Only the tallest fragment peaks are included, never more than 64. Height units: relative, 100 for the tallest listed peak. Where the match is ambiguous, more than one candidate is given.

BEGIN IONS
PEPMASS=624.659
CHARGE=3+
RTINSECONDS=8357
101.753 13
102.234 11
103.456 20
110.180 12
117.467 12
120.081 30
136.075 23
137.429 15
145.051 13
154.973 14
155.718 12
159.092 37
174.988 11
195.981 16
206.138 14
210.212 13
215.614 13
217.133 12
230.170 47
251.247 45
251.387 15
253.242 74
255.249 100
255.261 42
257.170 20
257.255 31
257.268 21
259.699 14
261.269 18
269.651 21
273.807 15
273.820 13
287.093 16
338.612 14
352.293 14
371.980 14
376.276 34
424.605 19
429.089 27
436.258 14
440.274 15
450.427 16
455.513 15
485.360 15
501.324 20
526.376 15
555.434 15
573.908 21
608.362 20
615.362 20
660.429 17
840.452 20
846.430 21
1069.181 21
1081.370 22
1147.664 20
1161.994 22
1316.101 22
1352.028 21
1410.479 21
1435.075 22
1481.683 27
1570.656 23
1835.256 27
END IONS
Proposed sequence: (+229.16)-SAINC(+57.02)AWTMMTK(+229.16)
Reliability: highly likely, 90%
PTMs: a TMT 6/10/11-plex tag on the N-terminus, carbamidomethylation on C5 and a TMT 6/10/11-plex tag on K12
Theoretical neutral mass: 1870.9509 Da
Cleavages seen: 6 of 11
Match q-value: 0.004
Order not fixed by the main ion series: S1-I3, C5-A6, T8-M9, M10-T11
Identified fragments:
230.170	cleaved tag
159.092	Imm-W
376.276	y1
846.430	b6
615.362	b4
501.324	b3
608.362	y3
840.452	y5

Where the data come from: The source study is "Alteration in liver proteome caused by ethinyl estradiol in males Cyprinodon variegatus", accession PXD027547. The biological source of the sample is Cyprinodon variegatus. Conditions of this sample: run type: fraction series; material: liver; sex: male; TMT mix: 5 ethinyl estradiol 100 ng/L pools and 5 solvent control (DMSO) pools; time: 7 days exposure. The protease here was trypsin. Data acquired on LTQ Orbitrap Elite.